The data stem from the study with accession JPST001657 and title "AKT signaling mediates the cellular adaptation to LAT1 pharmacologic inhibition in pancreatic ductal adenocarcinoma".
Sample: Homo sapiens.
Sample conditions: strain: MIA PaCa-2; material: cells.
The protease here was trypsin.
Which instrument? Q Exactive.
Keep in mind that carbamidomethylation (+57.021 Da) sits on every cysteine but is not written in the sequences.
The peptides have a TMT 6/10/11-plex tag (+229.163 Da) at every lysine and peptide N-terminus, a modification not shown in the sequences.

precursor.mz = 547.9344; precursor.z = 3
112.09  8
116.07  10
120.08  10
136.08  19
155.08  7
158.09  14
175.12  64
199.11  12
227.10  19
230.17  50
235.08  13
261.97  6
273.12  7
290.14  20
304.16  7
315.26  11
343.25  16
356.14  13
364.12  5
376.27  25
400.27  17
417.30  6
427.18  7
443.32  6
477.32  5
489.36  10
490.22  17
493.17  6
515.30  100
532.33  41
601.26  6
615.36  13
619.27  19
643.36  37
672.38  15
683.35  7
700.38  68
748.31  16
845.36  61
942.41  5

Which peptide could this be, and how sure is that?
LGDQGPPEEAEDR, probability 0.99

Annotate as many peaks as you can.
515.30 = b3, 700.38 = b5, 175.12 = y1, 845.36 = y7, 230.17 = intact tag, 643.36 = b4, 290.14 = y2, 227.10 = internal-PE, 619.27 = y5, 490.22 = y4, 400.27 = b2, 748.31 = y6, 343.25 = b1, 672.38 = a5, 158.09 = y1-NH3, 356.14 = internal-PEE, 615.36 = a4, 199.11 = internal-PE-CO, 315.26 = a1, 112.09 = immonium R-NH3, 683.35 = b5-NH3, 155.08 = internal-GP, 273.12 = y2-NH3, 427.18 = internal-PEEA, 601.26 = y5-H2O, 942.41 = y8

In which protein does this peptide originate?
Podocalyxin (PODXL, O00592), residues 445 to 457.